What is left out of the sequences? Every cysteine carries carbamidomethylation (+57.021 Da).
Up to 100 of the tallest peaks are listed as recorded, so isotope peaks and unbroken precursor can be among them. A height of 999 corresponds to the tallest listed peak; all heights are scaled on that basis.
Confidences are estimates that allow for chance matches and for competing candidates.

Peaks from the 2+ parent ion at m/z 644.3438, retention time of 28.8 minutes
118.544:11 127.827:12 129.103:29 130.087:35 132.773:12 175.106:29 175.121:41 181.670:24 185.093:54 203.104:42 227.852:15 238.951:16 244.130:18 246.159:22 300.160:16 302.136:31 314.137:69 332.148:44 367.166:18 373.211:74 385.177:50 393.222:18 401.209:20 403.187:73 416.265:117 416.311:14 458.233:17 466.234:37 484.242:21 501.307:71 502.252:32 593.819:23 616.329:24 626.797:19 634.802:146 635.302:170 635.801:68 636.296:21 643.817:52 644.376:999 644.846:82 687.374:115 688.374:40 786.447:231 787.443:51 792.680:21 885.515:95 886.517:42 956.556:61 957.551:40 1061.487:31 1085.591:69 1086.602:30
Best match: TTEAVVADKPEK (prob. 99%)
Modified residues: none | Calculated monoisotopic mass: 1286.6718 Da | Error: +1.0 ppm | Backbone bonds with an ion: 9 of 11 | From protein: Chaperonin GroEL 2 (groEL2, P9WPE7) | Position in protein: 513-524 | Organism: Mycobacterium tuberculosis | Precursor neutral mass: 1286.673 Da
Peaks accounted for: 129.103 = y1-H2O, 130.087 = y1-NH3, 175.106 = a2, 185.093 = b2-H2O, 203.104 = b2, 244.130 = int DK, 300.160 = int EAV, 302.136 = int TEA, 314.137 = b3-H2O, 332.148 = b3, 373.211 = y3, 385.177 = b4-H2O, 401.209 = int TEAV, 403.187 = b4, 484.242 = b5-H2O, 501.307 = y4, 502.252 = b5, 593.819 = y11++, 616.329 = y5, 687.374 = y6, 688.374 = y6 isotope, 786.447 = y7, 885.515 = y8, 886.517 = y8 isotope, 956.556 = y9, 957.551 = y9 isotope, 1085.591 = y10, 1086.602 = y10 isotope

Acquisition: The material is from Mycobacterium tuberculosis H37Rv. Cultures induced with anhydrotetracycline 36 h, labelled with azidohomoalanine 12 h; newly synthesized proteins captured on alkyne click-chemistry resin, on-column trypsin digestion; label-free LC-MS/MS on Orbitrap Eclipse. Protease: trypsin. The instrument was Orbitrap Eclipse.